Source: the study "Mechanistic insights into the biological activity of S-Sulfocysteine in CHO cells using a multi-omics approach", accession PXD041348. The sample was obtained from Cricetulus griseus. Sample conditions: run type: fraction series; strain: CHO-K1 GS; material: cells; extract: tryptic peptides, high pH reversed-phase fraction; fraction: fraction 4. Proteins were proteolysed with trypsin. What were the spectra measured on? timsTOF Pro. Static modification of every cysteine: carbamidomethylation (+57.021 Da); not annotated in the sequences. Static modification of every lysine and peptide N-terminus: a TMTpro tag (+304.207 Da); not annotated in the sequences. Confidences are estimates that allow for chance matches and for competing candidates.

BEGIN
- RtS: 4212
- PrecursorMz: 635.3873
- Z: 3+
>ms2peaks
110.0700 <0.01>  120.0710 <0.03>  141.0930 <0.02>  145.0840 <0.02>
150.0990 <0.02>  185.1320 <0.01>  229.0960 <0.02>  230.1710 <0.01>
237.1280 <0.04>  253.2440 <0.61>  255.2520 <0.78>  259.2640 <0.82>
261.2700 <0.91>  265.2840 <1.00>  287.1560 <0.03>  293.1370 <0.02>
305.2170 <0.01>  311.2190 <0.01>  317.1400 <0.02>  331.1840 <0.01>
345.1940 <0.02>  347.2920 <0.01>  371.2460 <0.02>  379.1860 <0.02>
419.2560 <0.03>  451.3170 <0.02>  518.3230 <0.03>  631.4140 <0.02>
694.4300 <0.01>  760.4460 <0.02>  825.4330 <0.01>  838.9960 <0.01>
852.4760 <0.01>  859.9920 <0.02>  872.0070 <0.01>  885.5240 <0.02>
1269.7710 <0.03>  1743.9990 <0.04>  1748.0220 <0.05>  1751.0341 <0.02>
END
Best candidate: NVIETCKK
How sure: strong
Modifications: only the fixed ones
Formula: C65[13C]21H149N15[15N]6O23S
Theoretical neutral mass: 1903.1383 Da
Explained intensity: 3%
Backbone bonds with an ion: 5 of 7
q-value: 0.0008
Observed mass: 1903.140 Da
What each peak is: 451.3170 -> y1 +K | 419.2560 -> b1 +N | 518.3230 -> b2 +V | 631.4140 -> b3 +I | 760.4460 -> b4 +E